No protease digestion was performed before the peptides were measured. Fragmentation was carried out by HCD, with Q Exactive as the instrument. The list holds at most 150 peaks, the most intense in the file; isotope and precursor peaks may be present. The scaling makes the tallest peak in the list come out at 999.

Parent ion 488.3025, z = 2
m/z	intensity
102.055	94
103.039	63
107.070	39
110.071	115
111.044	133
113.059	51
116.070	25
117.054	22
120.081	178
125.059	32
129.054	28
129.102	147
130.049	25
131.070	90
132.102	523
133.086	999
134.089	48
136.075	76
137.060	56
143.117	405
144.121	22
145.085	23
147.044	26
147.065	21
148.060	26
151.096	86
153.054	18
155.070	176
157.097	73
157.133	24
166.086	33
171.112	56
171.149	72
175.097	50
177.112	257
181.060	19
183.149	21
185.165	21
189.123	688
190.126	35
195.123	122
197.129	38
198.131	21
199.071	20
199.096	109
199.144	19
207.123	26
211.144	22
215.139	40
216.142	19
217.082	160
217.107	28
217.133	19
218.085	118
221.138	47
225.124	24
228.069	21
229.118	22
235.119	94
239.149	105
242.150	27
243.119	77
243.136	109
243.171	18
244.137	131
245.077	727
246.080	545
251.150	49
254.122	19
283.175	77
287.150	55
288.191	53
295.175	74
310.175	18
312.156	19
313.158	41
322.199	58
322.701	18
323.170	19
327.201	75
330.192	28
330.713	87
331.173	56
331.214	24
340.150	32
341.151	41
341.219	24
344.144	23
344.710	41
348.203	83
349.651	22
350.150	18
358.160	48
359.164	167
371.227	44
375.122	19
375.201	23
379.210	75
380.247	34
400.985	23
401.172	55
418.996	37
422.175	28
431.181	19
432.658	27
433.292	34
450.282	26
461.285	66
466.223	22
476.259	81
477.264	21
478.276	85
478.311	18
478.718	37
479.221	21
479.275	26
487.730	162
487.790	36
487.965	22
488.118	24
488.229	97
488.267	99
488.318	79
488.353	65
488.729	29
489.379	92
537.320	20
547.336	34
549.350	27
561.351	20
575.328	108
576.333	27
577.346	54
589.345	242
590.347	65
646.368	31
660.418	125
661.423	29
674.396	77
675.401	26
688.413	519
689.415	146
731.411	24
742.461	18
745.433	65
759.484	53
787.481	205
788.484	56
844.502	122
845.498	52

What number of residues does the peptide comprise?
Residues: 9.

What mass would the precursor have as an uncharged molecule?
974.590 Da. Working: subtract the proton mass 1.00728 from the m/z, then multiply by 2.

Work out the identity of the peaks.
132.102 [y1 +L]; 189.123 [y2 +G]; 288.191 [y3 +V]; 211.144 [b2 +LP]; 348.203 [b3 +H]; 461.285 [b4 +L]; 589.345 [b5 +Q]; 295.175 [b5^2]; 688.413 [b6 +V]; 344.710 [b6^2]; 787.481 [b7 +V]; 844.502 [b8 +G]; 171.112 [y2-18]; 330.192 [b3-18]; 183.149 [a2]; 433.292 [a4]; 561.351 [a5]; 660.418 [a6]; 759.484 [a7]; 327.201 [internal QVV]; 341.219 [internal LQV]; 379.210 [internal HLQ]; 476.259 [internal PHLQ]; 478.276 [internal HLQV]; 575.328 [internal PHLQV]; 674.396 [internal PHLQVV]; 110.071 [immonium H]; 190.126 [y2 isotope]; 477.264 [internal PHLQ isotope]; 576.333 [internal PHLQV isotope]; 590.347 [b5 isotope]; 661.423 [a6 isotope]; 675.401 [internal PHLQVV isotope]; 689.415 [b6 isotope]; 788.484 [b7 isotope]; 845.498 [b8 isotope]

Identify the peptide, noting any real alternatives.
#1 LPHLQVVGL	99%

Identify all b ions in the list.
b2, b3, b4, b5, b6, b7 and b8.

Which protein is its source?
Histone-arginine methyltransferase METTL23 (METTL23, Q86XA0), residues 71 to 79.

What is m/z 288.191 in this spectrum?
The ion at m/z 288.191 is y3, corresponding to the last 3 residues (VGL), charge 1+.